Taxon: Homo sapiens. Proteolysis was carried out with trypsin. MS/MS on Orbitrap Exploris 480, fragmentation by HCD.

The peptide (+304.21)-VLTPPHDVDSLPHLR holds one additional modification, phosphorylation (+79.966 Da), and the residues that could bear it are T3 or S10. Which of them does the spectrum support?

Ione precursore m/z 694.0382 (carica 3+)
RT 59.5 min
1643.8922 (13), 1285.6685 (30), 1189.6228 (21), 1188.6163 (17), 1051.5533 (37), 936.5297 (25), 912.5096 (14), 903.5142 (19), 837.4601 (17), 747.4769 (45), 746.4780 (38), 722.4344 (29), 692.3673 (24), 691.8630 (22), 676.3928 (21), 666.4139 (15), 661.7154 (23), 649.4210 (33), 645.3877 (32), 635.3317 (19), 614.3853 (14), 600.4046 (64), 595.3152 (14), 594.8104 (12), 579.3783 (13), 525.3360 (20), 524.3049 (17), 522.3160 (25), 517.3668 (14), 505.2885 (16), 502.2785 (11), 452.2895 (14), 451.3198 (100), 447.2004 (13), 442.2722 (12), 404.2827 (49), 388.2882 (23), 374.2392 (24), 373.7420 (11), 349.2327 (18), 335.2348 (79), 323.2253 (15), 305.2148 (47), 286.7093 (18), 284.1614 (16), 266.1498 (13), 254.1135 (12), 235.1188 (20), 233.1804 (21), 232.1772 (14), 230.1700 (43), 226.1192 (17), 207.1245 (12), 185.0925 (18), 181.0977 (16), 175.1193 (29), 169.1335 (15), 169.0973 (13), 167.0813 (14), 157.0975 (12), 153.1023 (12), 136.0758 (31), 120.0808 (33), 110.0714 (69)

ion(s): y6 at 722.4344, y9 at 1051.5533 and y11 at 1285.6685 | fits: T3 | does not fit: S10. Result: site T3, (+304.21)-VLT(+79.97)PPHDVDSLPHLR.

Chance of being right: 99%
Fragment annotation:
* 110.0714 = immonium H
* 175.1193 = y1
* 305.2148 = whole tag
* 404.2827 = b1
* 447.2004 = internal PPHD
* 505.2885 = y4-NH3
* 517.3668 = b2
* 522.3160 = y4
* 594.8104 = y10++
* 595.3152 = y10++ isotope
* 600.4046 = b3-H3PO4
* 691.8630 = y12++
* 692.3673 = y12++ isotope
* 722.4344 = y6
* 837.4601 = y7
* 936.5297 = y8
* 1051.5533 = y9
* 1188.6163 = y10
* 1189.6228 = y10 isotope
* 1285.6685 = y11